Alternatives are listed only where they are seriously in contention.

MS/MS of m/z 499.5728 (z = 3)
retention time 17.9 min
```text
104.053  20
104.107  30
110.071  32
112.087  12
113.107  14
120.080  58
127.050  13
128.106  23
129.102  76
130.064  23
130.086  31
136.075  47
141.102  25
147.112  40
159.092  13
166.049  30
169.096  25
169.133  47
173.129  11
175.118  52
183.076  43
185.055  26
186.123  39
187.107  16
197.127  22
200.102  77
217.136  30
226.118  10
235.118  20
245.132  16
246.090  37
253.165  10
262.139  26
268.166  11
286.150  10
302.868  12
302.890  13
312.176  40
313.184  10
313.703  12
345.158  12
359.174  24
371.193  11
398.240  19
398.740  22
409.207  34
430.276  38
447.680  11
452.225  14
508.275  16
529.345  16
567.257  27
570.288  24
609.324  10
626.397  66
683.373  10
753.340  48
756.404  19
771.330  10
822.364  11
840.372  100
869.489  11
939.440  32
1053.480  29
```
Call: AQIMNVSWSAD[-18.0106]HR (confidence 0.45) or AQIMNVSWS[-18.0106]ADHR (confidence 0.40)
Protein match: Lipoamide acyltransferase component of branched-chain alpha-keto acid dehydrogenase complex, mitochondrial (Dbt, P53395)
Position in protein: 441-453
Taxon: Mus musculus
Annotation (first sequence):
mz,ion
175.118,y1 +R
312.176,y2 +H
567.257,y5 +SAD[-18.0106]
753.340,y6 +W
840.372,y7 +S
939.440,y8 +V
1053.480,y9 +N
200.102,b2 +AQ
313.184,b3 +I
822.364,y7-18
183.076,b2-17
345.158,int MNV
359.174,int IMN
104.053,imm. M
110.071,imm. H
112.087,imm. R-17
159.092,imm. W

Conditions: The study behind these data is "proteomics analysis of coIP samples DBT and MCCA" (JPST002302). Sampled organism(s): Mus musculus. enzyme=trypsin. Mass spectrometer Q Exactive, fragmentation HCD.